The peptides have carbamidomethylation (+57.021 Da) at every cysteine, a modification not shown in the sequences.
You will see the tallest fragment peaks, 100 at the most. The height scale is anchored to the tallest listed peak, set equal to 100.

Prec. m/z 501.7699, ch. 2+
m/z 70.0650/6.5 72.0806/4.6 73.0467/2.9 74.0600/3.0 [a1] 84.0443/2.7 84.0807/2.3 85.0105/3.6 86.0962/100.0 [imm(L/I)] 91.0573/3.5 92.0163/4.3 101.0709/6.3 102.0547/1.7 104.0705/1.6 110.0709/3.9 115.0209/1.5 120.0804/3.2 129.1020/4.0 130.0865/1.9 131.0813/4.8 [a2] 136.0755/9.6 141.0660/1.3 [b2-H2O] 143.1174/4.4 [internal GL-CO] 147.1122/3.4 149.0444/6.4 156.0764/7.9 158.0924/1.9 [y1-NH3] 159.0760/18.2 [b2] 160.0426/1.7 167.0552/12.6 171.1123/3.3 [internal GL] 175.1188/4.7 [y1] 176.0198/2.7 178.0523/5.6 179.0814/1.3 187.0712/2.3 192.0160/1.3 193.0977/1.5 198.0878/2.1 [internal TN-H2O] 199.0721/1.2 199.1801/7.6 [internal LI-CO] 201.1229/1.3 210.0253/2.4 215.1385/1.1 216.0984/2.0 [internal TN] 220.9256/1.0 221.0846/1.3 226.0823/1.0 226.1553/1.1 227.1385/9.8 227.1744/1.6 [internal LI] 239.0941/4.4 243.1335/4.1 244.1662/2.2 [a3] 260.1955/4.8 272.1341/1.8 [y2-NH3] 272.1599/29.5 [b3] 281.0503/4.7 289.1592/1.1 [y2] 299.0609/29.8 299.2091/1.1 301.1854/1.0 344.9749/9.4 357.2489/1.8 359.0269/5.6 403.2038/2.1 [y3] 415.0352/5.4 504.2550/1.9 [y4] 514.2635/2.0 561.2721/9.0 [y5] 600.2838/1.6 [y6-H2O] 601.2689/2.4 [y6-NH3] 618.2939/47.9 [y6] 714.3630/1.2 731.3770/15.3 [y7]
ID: TGLIGGTNNR, very strong
Measured neutral mass: 1001.525 Da
Peptide ends: one end was not made by the enzyme
Residues whose order the peaks leave open: T1-G2

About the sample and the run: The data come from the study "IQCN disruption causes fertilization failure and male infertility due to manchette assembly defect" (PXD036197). The specimen is from Mus musculus. Sample details: strain: C57BL/6J; material: testis; time: 8 weeks of age; extract: calmodulin immunoprecipitation eluate. The peptides result from digestion with trypsin. The mass spectrometer used for acquisition was Q Exactive HF. Charge deconvolution was applied to those fragments whose charge was readable.